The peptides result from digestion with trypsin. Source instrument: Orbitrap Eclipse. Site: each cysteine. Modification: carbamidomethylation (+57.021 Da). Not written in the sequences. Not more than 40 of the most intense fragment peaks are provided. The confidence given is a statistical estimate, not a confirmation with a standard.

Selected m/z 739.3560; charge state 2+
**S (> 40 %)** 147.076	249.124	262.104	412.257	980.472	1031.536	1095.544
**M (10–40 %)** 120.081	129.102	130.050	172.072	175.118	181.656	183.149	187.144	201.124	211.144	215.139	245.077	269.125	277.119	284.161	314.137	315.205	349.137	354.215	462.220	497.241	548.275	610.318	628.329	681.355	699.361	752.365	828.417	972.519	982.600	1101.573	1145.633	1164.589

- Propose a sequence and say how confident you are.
  EGLSQLAESTISDQ (0.99)

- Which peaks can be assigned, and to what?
  130.050 (y1-NH3+), 147.076 (y1+), 245.077 (y2-NH3+), 262.104 (y2+), 349.137 (y3+), 462.220 (y4+), 497.241 (b5-H2O+), 610.318 (b6-H2O+), 628.329 (b6+), 681.355 (b7-H2O+), 699.361 (b7+), 828.417 (b8+)

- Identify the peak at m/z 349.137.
  That peak, m/z 349.137, is y3+: the last 3 residues (SDQ), charge 1+.

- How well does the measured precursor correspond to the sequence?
  Theory gives m/z 739.3545; the error is then +2.1 ppm.

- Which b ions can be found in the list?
  b6, b7 and b8.